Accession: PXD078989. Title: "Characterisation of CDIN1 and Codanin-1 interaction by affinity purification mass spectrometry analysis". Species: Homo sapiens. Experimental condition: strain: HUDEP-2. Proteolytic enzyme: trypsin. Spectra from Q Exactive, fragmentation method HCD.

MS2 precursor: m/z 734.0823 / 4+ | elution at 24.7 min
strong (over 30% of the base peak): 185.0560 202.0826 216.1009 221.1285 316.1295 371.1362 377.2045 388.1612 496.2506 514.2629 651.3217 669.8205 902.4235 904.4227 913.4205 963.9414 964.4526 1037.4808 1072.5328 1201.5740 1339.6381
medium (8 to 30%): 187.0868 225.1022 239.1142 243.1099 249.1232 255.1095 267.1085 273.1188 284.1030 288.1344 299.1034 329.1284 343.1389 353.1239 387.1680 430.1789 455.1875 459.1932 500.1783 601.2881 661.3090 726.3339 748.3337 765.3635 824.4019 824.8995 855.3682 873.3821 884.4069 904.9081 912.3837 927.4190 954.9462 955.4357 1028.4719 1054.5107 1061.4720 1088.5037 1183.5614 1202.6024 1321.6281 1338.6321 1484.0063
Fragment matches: 377.20 = y3 +TEK | 514.26 = y4 +H | 651.32 = y5 +H | 765.36 = y6 +N | 902.42 = y7 +H | 1072.53 = y9 +GL | 1201.57 = y10 +E | 601.29 = y10++ | 1338.63 = y11 +H | 669.82 = y11++ | 913.42 = y15++ | 963.94 = y16++ +T | 1037.48 = y17++ +F | 202.08 = b2 +SN | 388.16 = b3 +W | 496.25 = y4-H2O | 249.12 = y4-NH3++ | 748.33 = y6-NH3 | 884.41 = y7-H2O | 1054.51 = y9-H2O | 1183.56 = y10-H2O | 661.31 = y11-NH3++ | 824.40 = y14-H2O++ | 824.90 = y14-NH3++ | 904.42 = y15-H2O++ | 904.91 = y15-NH3++ | 954.95 = y16-H2O++ | 955.44 = y16-NH3++ | 1028.47 = y17-H2O++ | 185.06 = b2-NH3 | 371.14 = b3-NH3 | 500.18 = b4-NH3 | 239.11 = int. HT | 243.11 = int. AGN | 255.11 = int. GNT-H2O | 267.11 = int. HE | 273.12 = int. GNT | 288.13 = int. WE-CO | 316.13 = int. WE | 387.17 = int. WEA | 1339.64 = y11 13C
Best match: SNWEAGNTFTC(cam)S(fo)VLHEGLHNHHTEK (prob. 80%) or SNWEAGNTFT(fo)C(cam)SVLHEGLHNHHTEK (prob. 10%) or something unlisted (prob. 10%)